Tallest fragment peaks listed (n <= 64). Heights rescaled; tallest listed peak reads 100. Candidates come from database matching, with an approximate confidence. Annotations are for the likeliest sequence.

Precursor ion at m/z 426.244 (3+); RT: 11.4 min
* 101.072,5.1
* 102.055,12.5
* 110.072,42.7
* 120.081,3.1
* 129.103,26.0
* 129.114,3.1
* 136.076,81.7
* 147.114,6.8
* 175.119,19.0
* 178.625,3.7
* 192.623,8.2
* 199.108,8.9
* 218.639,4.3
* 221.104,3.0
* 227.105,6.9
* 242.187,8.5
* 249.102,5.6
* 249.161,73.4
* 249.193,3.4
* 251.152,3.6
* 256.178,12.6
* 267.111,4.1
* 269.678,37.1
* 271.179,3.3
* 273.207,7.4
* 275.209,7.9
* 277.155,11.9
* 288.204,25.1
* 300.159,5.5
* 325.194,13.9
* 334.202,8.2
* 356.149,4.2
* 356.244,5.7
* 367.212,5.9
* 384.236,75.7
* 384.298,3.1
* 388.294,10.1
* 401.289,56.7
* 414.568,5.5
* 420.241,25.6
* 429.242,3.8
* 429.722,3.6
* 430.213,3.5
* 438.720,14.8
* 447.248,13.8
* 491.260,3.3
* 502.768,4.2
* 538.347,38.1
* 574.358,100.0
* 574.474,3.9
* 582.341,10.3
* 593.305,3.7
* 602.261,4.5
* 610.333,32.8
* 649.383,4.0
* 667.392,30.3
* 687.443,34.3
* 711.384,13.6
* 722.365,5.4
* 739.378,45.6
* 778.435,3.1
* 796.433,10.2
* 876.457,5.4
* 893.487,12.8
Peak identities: 175.119 y1 +R; 288.204 y2 +L; 401.289 y3 +L; 538.347 y4 +H; 269.678 y4++; 667.392 y5 +E; 334.202 y5++; 796.433 y6 +E; 893.487 y7 +P; 447.248 y7++; 256.178 b2 +RV; 384.236 b3 +Q; 192.623 b3++; 610.333 b5 +PE; 739.378 b6 +E; 438.720 b7++ +H; 271.179 y2-NH3; 649.383 y5-H2O; 325.194 y5-H2O++; 876.457 y7-NH3; 502.768 y8-NH3++; 120.081 b2-NH3++; 367.212 b3-NH3; 593.305 b5-NH3; 430.213 b7-NH3++; 129.114 a1; 356.244 a3; 582.341 a5; 711.384 a6; 420.241 prec-H2O+++; 199.108 internal-PE-CO; 227.105 internal-PE; 249.102 internal-EH-H2O; 251.152 internal-HL; 267.111 internal-EH; 356.149 internal-PEE; 101.072 Q immonium; 102.055 E immonium; 110.072 H immonium
ID: RVQPEEHLLR
Reliability: confident
Lower-ranked matches: none close
Formula: C55H93N19O16 | Theoretical neutral mass: 1275.7048 Da | Matched intensity: 60% | Cleavages seen: 8 of 9 | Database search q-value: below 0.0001 | Species: Nitratidesulfovibrio vulgaris | Residues the ladder does not order: R1-V2

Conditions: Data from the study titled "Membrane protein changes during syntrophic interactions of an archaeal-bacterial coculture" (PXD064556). The study covers Nitratidesulfovibrio vulgaris str. Hildenborough and Methanococcus maripaludis S2. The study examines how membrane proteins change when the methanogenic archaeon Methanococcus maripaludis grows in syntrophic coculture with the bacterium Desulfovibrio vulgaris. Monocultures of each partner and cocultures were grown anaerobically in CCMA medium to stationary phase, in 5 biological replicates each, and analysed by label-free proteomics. Sample details: material: whole cells; medium: CCMA medium, anaerobic, 37 °C; time: stationary phase. Proteins were cut into peptides with trypsin. MS instrument: Orbitrap Exploris 480 | fragmentation: HCD.